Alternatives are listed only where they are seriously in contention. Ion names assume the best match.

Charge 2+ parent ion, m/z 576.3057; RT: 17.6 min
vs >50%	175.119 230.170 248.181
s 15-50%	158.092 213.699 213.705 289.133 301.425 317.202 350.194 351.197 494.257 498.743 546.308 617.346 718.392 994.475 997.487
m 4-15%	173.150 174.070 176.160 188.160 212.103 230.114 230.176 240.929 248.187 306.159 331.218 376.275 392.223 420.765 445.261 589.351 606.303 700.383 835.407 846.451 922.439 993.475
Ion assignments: y1 at 175.119, y2 at 306.159, y5 at 606.303, y8 at 835.407, b1 at 317.202, b3 at 445.261, b4 at 546.308, b5 at 617.346, b6 at 718.392, b7 at 846.451, y1-NH3 at 158.092, y2-NH3 at 289.133, b6-H2O at 700.383, a5 at 589.351, internal AGT-H2O at 212.103, internal AGT at 230.114, cleaved tag at 230.170
Best hit: (+229.16)-SAGTATQMR (99%)
Mods: a TMT 6/10/11-plex tag on the N-terminus; Chemical formula: C43[13C]4H83N14[15N]O16S; Monoisotopic mass: 1150.5967 Da; Mass error: +0.1 ppm; Bond coverage: 7 of 8; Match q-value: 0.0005; Precursor neutral mass: 1150.597 Da; Residues the ladder does not order: A2-G3

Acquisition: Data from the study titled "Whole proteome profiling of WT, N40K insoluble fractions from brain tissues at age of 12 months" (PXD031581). The sample material stems from Mus musculus. Cleavage enzyme: trypsin. Spectra were acquired by HCD fragmentation; the instrument was Q Exactive HF.